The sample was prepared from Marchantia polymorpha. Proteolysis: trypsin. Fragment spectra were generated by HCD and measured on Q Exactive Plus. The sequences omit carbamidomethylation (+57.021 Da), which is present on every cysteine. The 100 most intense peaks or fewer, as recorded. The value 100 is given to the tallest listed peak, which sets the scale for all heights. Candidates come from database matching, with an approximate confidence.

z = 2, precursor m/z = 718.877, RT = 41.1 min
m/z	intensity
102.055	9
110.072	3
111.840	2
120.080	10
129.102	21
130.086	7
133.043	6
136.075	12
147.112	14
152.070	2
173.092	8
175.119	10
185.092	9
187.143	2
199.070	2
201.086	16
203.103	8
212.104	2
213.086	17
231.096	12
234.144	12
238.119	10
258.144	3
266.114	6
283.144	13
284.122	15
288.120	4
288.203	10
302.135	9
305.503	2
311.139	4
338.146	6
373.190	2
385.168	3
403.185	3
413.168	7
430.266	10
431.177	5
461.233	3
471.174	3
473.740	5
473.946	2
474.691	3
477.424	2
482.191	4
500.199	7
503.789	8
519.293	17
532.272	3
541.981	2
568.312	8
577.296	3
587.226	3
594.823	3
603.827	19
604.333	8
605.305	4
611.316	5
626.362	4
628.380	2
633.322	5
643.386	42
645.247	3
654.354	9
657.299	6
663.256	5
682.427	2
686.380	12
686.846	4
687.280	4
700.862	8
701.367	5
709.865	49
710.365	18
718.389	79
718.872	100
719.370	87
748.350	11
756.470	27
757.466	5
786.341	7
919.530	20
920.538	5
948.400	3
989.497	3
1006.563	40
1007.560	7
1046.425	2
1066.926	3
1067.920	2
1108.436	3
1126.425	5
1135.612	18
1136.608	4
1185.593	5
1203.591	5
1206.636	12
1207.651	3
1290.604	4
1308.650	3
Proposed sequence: ETAESYLGRPVSK
Reliability: 90%
Modified residues: none | Formula: C62H101N17O22 | Monoisotopic mass: 1435.7307 Da | Intensity explained: 67% | Protein: Uncharacterized protein (AXG93_1962s1700, A0A176WF98) | Residues: 189-201 | Species: Marchantia polymorpha | Observed mass: 1435.739 Da | Residues whose order the peaks leave open: G8-R9, P10-V11
Peaks accounted for: 718.872 is prec++; 719.370 is prec++ M+1; 709.865 is prec-H2O++; 643.386 is y6; 1006.563 is y9; 756.470 is y7; 129.102 is y1-H2O; 919.530 is y8; 603.827 is y11++; 710.365 is prec-H2O++ M+1; 1135.612 is y10; 213.086 is b2-H2O; 201.086 is int. AE; 284.122 is b3-H2O; 147.112 is y1; 1206.636 is y11; 234.144 is y2; 136.075 is Imm-Y; 231.096 is b2; 430.266 is y4; 654.354 is y12++; 102.055 is a1; 302.135 is b3; 604.333 is y11++ M+1; 503.789 is y9++; 203.103 is a2; 568.312 is y10++; 173.092 is int. TA; 130.086 is y1-NH3; 500.199 is b5-H2O; 413.168 is b4-H2O; 1007.560 is y9 M+1; 1203.591 is b11; 920.538 is y8 M+1; 757.466 is y7 M+1; 663.256 is b6-H2O; 431.177 is b4; 1185.593 is b11-H2O; 1136.608 is y10 M+1; 288.120 is int. AES; 626.362 is y6-NH3; 594.823 is y11-H2O++